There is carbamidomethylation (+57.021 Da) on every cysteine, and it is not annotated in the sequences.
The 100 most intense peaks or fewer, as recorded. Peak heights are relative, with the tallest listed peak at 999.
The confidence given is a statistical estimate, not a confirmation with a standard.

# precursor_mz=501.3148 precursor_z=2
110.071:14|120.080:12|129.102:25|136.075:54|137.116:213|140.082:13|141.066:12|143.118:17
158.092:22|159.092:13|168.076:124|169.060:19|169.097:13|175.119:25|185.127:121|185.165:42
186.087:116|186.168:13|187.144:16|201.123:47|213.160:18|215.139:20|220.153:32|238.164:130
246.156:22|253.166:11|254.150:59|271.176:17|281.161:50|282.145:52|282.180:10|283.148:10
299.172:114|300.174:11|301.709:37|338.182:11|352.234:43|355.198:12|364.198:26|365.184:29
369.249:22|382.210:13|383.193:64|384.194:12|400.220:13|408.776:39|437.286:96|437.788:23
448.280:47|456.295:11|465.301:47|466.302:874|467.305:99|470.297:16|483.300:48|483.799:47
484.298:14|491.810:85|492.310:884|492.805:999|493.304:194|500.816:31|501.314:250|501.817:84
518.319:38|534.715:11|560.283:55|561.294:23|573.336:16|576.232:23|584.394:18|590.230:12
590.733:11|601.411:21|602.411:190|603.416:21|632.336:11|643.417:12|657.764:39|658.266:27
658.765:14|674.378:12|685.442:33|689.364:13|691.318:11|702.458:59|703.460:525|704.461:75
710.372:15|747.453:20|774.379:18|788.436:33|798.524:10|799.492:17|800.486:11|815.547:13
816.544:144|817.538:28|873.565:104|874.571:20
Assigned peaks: none
Peptide: unassigned

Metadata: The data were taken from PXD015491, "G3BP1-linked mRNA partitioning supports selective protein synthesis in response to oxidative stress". The origin of the sample is Homo sapiens. Sample conditions: strain: PC-3; material: cells; extract: streptavidin pull-down of APEX-biotinylated proteins; silac mix: light empty-vector APEX control and heavy APEX-G3BP1. Proteolysis was carried out with trypsin. Acquisition: HCD on Orbitrap Fusion Lumos.